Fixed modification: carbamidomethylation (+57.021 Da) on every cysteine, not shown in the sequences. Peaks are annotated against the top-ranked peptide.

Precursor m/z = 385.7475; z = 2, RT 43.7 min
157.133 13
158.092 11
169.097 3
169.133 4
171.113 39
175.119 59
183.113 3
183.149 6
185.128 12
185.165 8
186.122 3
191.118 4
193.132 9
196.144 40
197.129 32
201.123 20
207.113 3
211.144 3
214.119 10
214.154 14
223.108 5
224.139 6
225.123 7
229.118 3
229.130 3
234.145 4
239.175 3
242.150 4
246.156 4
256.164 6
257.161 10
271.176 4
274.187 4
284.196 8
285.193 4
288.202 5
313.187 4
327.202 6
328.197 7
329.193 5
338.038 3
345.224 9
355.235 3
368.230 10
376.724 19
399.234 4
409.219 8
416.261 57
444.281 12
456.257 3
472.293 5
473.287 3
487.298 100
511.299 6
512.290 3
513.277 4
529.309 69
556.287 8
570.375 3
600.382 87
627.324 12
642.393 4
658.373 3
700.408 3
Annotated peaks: 175.12 y1 +R, 274.19 y2 +V, 345.22 y3 +A, 416.26 y4 +A, 487.30 y5 +A, 600.38 y6 +I, 171.11 b2 +AV, 284.20 b3 +I, 355.24 b4 +A, 158.09 y1-17, 257.16 y2-17, 328.20 y3-17, 399.23 y4-17, 157.13 IA-28 internal, 185.13 IA internal, 214.12 AAA internal, 242.15 AAV internal, 256.16 IAA internal, 313.19 AAAV internal, 327.20 IAAA internal
ID: AVIAAAVR (confident)
Molecular formula: C34H63N11O9
Monoisotopic mass: 769.4810 Da
Error: -0.7 ppm
Intensity explained: 54%
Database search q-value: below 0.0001
From protein: Uncharacterized protein (SPO1308, Q5LTV4)
Position in protein: 200-207
Precursor neutral mass: 769.480 Da

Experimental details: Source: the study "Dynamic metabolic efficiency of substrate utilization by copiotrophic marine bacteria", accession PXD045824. Species in the dataset: Alteromonas macleodii and Ruegeria pomeroyi DSS-3. Sample conditions: strain: DSS-3; material: cells; medium: glucose + acetate. Digestion was done with trypsin. Instrument | Orbitrap Fusion.